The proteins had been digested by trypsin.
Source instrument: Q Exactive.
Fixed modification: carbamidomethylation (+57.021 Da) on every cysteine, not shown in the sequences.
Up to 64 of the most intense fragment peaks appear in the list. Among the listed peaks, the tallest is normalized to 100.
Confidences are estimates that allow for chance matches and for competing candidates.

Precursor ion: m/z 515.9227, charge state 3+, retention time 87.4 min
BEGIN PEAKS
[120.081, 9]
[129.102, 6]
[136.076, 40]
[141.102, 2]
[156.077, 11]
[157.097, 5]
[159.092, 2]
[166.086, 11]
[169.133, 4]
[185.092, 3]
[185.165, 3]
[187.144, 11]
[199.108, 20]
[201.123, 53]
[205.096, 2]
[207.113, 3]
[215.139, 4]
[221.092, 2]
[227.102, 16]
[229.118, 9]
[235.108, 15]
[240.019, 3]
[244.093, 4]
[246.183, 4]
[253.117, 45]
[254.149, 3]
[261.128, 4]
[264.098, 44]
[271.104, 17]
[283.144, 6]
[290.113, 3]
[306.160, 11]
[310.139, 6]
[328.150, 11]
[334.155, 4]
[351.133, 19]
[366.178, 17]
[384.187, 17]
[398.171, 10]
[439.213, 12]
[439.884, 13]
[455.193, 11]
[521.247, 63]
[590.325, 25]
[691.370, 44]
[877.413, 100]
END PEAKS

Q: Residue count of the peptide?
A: Residues: 13.

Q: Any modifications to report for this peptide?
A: Modifications to report: none.

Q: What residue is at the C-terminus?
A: Histidine, written H.

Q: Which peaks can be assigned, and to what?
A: y1 +H (156.077); y2 +D (271.104); y3 +L (384.187); y4 +H (521.247); y4^2+ (261.128); y7 +NEL (877.413); y7^2+ (439.213); y11^3+ (439.884); b2 +DL (229.118); y3-H2O (366.178); a2 (201.123); TL-CO internal (187.144); PE-CO internal (199.108); TL internal (215.139); PE internal (227.102); NE internal (244.093); PET-H2O internal (310.139); PET internal (328.150)

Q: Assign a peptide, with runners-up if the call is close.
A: DLPETLNELHLDH
Certainty: 99%